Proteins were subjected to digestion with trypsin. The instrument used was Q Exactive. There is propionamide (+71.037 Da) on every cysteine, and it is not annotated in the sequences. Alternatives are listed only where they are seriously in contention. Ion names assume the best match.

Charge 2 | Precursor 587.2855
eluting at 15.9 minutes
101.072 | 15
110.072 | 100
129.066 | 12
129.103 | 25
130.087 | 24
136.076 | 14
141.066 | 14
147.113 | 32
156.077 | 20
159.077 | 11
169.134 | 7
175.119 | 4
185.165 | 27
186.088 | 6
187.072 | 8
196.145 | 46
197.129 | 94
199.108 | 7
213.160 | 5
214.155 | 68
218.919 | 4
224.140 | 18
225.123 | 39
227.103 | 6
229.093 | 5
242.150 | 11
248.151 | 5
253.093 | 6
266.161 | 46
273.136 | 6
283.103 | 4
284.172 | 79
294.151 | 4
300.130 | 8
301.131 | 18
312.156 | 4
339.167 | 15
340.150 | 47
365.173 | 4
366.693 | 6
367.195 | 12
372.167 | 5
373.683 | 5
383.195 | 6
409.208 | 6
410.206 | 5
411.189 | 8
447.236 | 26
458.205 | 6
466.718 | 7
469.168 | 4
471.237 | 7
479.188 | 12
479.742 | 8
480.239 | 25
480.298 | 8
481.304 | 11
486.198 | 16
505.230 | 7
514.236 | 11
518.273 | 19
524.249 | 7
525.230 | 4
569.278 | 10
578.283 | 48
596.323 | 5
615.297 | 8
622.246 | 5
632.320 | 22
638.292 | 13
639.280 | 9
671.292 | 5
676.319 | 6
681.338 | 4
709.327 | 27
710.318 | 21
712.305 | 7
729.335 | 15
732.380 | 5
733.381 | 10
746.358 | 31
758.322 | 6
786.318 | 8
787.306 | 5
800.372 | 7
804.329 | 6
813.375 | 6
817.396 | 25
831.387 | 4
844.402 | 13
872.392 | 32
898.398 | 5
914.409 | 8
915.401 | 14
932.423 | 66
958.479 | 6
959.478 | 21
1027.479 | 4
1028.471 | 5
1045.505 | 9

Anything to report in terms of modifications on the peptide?
Modifications to report: none.

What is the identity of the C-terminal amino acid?
It is lysine (K).

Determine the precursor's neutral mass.
1172.556 Da, the result of (m/z minus 1.00728) times 2.

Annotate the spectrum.
147.11: y1
284.17: y2
447.24: y3
518.27: y4
632.32: y5
746.36: y6
373.68: y6++
817.40: y7
932.42: y8
466.72: y8++
1045.51: y9
242.15: b2
514.24: b9++
129.10: y1-H2O
130.09: y1-NH3
266.16: y2-H2O
729.34: y6-NH3
365.17: y6-NH3++
800.37: y7-NH3
914.41: y8-H2O
915.40: y8-NH3
458.21: y8-NH3++
224.14: b2-H2O
225.12: b2-NH3
339.17: b3-H2O
340.15: b3-NH3
410.21: b4-H2O
411.19: b4-NH3
524.25: b5-H2O
525.23: b5-NH3
638.29: b6-H2O
639.28: b6-NH3
709.33: b7-H2O
710.32: b7-NH3
872.39: b8-H2O
505.23: b9-H2O++
101.07: a1
214.16: a2
578.28: parent-H2O++
159.08: internal DA-CO
186.09: internal AN
187.07: internal DA
229.09: internal NN
273.14: internal YH-CO
300.13: internal ANN
301.13: internal YH
372.17: internal AYH
110.07: Imm-H
136.08: Imm-Y

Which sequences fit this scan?
- QLDANNAYHK	99%

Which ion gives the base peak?
The m/z 110.072 peak is Imm-H, meaning the immonium ion of histidine.

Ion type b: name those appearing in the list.
b2 and b9.

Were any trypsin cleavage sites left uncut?
Count: 0.